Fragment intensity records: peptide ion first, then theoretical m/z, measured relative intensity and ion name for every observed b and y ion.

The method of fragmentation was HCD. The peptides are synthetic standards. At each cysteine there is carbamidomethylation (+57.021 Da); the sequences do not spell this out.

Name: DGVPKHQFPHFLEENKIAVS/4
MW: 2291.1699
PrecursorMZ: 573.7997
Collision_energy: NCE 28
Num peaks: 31
106.0499 98 y1
173.0557 11 b2
205.1183 21 y2
272.1241 14 b3
381.6983 7 b7^2
381.8613 5 b10^3
430.8841 14 b11^3
455.2325 4 b8^2
468.5788 9 b12^3
501.7769 7 y9^2
511.5930 16 b13^3
572.2883 54 b10^2
592.6215 7 b15^3
634.3307 11 b6
635.3198 15 b16^3
645.8226 22 b11^2
673.0145 24 b17^3
674.3583 100 y17^3
692.3670 19 y12^2
696.6935 53 b18^3
702.3646 13 b12^2
707.3811 17 y18^3
726.3882 14 y19^3
729.7164 24 b19^3
760.4199 12 y7
766.8859 16 b13^2
831.4072 20 b14^2
888.4286 22 b15^2
889.4625 19 y8
909.4577 9 b8
952.4761 14 b16^2

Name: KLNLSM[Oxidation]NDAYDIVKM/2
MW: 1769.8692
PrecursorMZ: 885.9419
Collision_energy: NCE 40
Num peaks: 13
150.0583 5 y1
242.1863 12 b2
278.1533 100 y2
356.2292 13 b3
377.2217 9 y3
466.7289 16 b8^2
469.3133 27 b4
556.3453 14 b5
703.3807 9 b6
817.4236 7 b7
932.4506 18 b8
1003.4877 17 b9
1281.5780 20 b11

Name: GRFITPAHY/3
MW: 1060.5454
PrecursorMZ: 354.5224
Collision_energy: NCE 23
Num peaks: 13
182.0812 7 y1
214.1299 5 b2
244.1186 28 y4^2
288.1686 40 b5^2
294.6425 4 y5^2
319.1401 38 y2
361.1983 17 b3
390.1772 12 y3
440.7430 1 b8^2
474.2823 72 b4
487.2299 100 y4
575.3300 12 b5
588.2776 10 y5

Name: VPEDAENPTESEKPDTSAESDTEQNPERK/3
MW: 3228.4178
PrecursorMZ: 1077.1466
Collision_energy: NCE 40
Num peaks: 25
197.1284 33 b2
303.2139 41 y2
326.1711 14 b3
441.1980 34 b4
529.3093 79 y4
641.2777 30 b6
643.3522 33 y5
755.3206 33 b7
771.4108 69 y6
796.3633 11 y14^2
900.4534 21 y7
902.4032 31 y16^2
966.4507 17 y17^2
1001.5010 100 y8
1074.4880 7 y19^2
1116.5280 24 y9
1203.5601 66 y10
1238.0596 21 y22^2
1295.0809 7 y23^2
1332.6027 39 y11
1403.6398 35 y12
1490.6718 28 y13
1591.7195 47 y14
1706.7463 9 y15
1803.7992 79 y16

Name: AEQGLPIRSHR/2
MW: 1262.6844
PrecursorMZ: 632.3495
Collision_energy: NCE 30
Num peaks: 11
175.1190 100 y1
201.0870 6 b2
312.1779 5 y2
383.2275 15 y6^2
386.1670 23 b4
399.2099 5 y3
499.2511 6 b5
532.3096 91 y9^2
765.4478 16 y6
865.4890 7 b8
1089.5800 56 b10

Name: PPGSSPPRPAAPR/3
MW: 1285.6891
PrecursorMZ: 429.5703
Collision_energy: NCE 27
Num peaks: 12
175.1190 2 y1
195.1128 1 b2
256.1530 1 y5^2
388.7061 2 b8^2
426.1983 1 b5
431.2563 4 y8^2
474.7723 3 y9^2
508.2696 2 b11^2
511.2987 4 y5
518.2883 6 y10^2
546.7991 29 y11^2
595.3254 100 y12^2

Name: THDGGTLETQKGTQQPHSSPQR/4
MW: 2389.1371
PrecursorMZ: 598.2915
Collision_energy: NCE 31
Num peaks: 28
175.1190 5 y1
239.1139 64 b2
354.1408 14 b3
400.2303 4 y3
404.7067 19 y7^2
450.9006 7 y12^3
456.7065 4 b9^2
487.2623 10 y4
527.2693 19 y14^3
569.2314 5 b6
570.2836 4 y15^3
574.2944 19 y5
583.2891 9 y10^2
611.7998 42 y11^2
664.3120 5 b19^3
675.8473 23 y12^2
679.6751 30 y19^3
682.3155 8 b7
711.3533 5 y6
718.0175 100 y20^3
739.8766 4 y13^2
790.4004 14 y14^2
808.4060 20 y7
811.3581 14 b8
854.9217 9 y15^2
911.4637 7 y16^2
912.4058 4 b9
1040.4644 7 b10

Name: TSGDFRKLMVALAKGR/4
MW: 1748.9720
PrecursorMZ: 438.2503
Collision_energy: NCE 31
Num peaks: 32
175.1190 7 y1
180.6213 2 y3^2
189.0870 21 b2
216.1399 8 y4^2
232.1404 15 y2
246.1084 1 b3
272.6819 14 y5^2
308.2005 15 y6^2
346.1797 1 b9^3
357.7347 10 y7^2
360.2354 31 y3
361.1354 3 b4
414.9324 1 y11^3
423.2549 13 y8^2
431.2725 73 y4
453.2456 1 b8^2
463.9552 64 y12^3
502.2975 8 y13^3
521.3047 75 y14^3
543.8444 2 y10^2
544.3566 43 y5
550.3154 100 y15^3
603.8186 1 b11^2
615.3937 50 y6
621.8950 1 y11^2
695.4292 2 y12^2
714.4621 14 y7
752.9427 2 y13^2
781.4534 1 y14^2
788.4374 1 b15^2
845.5026 4 y8
958.5866 1 y9

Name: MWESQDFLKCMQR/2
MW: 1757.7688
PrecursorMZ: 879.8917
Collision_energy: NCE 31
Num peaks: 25
175.1190 36 y1
303.1775 16 y2
318.1271 100 b2
434.2180 22 y3
447.1697 47 b3
491.7517 7 y7^2
534.2017 14 b4
549.2651 5 y8^2
594.2487 86 y4
613.2944 9 y9^2
656.8105 77 y10^2
662.2603 4 b5
721.3318 67 y11^2
722.3436 93 y5
777.2872 10 b6
814.3714 49 y12^2
835.4277 55 y6
924.3557 5 b7
982.4961 75 y7
1097.5231 77 y8
1225.5817 32 y9
1312.6136 77 y10
1441.6562 71 y11
1584.6644 5 b12
1627.7356 5 y12

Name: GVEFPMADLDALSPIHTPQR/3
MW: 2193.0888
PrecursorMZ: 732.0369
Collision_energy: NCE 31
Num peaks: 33
157.0972 87 b2
175.1190 8 y1
286.1397 77 b3
303.1775 2 y2
319.6721 5 y5^2
400.2303 31 y3
424.7405 8 y7^2
433.2082 7 b4
468.2565 8 y8^2
501.2780 29 y4
524.7985 2 y9^2
560.3171 7 y10^2
617.8306 7 y11^2
638.3369 26 y5
674.3726 10 y12^2
731.8860 16 y13^2
751.4210 4 y6
767.4046 29 y14^2
832.9249 17 y15^2
848.4737 60 y7
881.4512 100 y16^2
935.5057 52 y8
946.4666 5 b18^2
954.9855 17 y17^2
1010.4958 3 b19^2
1019.5068 5 y18^2
1048.5898 23 y9
1119.6270 23 y10
1234.6538 22 y11
1347.7379 7 y12
1462.7649 6 y13
1533.8020 6 y14
1664.8424 1 y15

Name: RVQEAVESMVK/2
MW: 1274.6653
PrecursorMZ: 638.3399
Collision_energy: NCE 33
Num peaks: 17
147.1128 61 y1
246.1812 40 y2
292.6612 7 b5^2
342.1954 11 b6^2
377.2217 10 y3
384.2354 3 b3
406.7167 13 b7^2
450.2327 13 b8^2
464.2537 15 y4
513.2780 11 b4
584.3151 28 b5
593.2963 3 y5
683.3835 35 b6
812.4261 61 b7
899.4581 83 b8
1030.4987 100 b9
1129.5670 36 b10

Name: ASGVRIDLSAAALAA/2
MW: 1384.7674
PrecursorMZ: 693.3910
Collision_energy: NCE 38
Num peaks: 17
159.0764 9 b2
161.0921 25 y2
274.1761 5 y3
406.7349 6 b8^2
450.2509 22 b9^2
471.2674 6 b5
485.7694 35 b10^2
521.2880 14 b11^2
556.8066 2 b12^2
613.3486 2 b13^2
699.3784 22 b7
812.4625 16 b8
899.4945 21 b9
970.5316 62 b10
1041.5687 52 b11
1112.6058 100 b12
1225.6899 4 b13

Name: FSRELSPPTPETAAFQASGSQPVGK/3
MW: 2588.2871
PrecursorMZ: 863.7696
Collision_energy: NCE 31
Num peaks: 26
147.1128 15 y1
204.1343 47 y2
400.2554 100 y4
409.2138 16 b7^2
615.3461 10 y6
633.3355 22 b5
671.8355 11 b12^2
672.3675 30 y7
707.3541 23 b13^2
720.3675 66 b6
742.8726 42 b14^2
759.3995 65 y8
787.8941 14 y16^2
816.4069 20 b15^2
830.4366 69 y9
880.4361 18 b16^2
915.9547 17 b17^2
935.4707 12 y19^2
958.4952 40 y10
959.4707 14 b18^2
1015.5208 77 b9
1105.5636 45 y11
1176.6007 31 y12
1241.6161 11 b11
1413.7009 10 b13
1484.7380 15 b14

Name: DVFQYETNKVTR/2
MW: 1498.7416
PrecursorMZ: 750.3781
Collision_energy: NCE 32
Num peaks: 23
175.1190 9 y1
215.1026 36 b2
276.1666 11 y2
359.7140 2 y6^2
362.1711 17 b3
375.2350 11 y3
424.2352 1 y7^2
490.2296 9 b4
503.3300 8 y4
505.7669 13 y8^2
569.7962 13 y9^2
617.3729 11 y5
643.3304 45 y10^2
653.2930 4 b5
692.8646 4 y11^2
718.4206 37 y6
782.3356 1 b6
847.4632 57 y7
1010.5266 100 y8
1138.5851 36 y9
1224.5895 1 b10
1285.6536 17 y10
1325.6372 1 b11